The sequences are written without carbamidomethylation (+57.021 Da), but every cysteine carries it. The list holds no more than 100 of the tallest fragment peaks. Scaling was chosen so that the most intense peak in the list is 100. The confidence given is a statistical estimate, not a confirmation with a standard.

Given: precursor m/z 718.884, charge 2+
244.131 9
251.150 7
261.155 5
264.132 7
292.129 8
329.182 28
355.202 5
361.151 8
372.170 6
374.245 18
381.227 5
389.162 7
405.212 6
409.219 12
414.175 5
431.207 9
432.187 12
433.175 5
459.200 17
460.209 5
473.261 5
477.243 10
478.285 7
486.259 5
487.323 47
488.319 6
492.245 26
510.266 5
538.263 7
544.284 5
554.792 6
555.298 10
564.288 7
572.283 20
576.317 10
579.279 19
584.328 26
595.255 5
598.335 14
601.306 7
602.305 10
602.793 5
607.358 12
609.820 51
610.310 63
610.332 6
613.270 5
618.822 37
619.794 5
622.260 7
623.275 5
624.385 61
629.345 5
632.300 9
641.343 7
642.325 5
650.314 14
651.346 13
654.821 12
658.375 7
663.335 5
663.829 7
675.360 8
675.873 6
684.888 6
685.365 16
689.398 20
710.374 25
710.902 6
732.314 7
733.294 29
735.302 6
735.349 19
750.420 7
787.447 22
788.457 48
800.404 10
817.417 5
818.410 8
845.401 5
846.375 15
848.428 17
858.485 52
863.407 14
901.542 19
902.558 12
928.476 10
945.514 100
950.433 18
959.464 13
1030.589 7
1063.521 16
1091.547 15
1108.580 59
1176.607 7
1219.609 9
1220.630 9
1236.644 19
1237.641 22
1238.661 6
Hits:
1. SLQYSAYHLLNK	0.99
Mods: none
Formula: C66H101N17O19
Precursor neutral mass: 1435.753 Da
Residues whose order the peaks leave open: N11-K12
What each peak is: 261.16 y2; 487.32 y4; 624.39 y5; 787.45 y6; 858.49 y7; 945.51 y8; 473.26 y8++; 1108.58 y9; 554.79 y9++; 1236.64 y10; 618.82 y10++; 675.36 y11++; 329.18 b3; 492.25 b4; 579.28 b5; 650.31 b6; 950.43 b8; 1063.52 b9; 1176.61 b10; 244.13 y2-NH3; 607.36 y5-NH3; 1091.55 y9-NH3; 1219.61 y10-NH3; 609.82 y10-H2O++; 610.31 y10-NH3++; 632.30 b6-H2O; 251.15 internal HL; 264.13 internal QY-CO; 292.13 internal QY; 405.21 internal LQY; 459.20 internal SAYH; 1237.64 y10 isotope

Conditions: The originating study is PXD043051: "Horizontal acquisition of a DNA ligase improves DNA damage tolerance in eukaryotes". The sample comes from Adineta vaga. Experimental condition: material: whole animal soluble protein extract. The proteins underwent trypsin digestion. The experiment used timsTOF Pro as its mass spectrometer.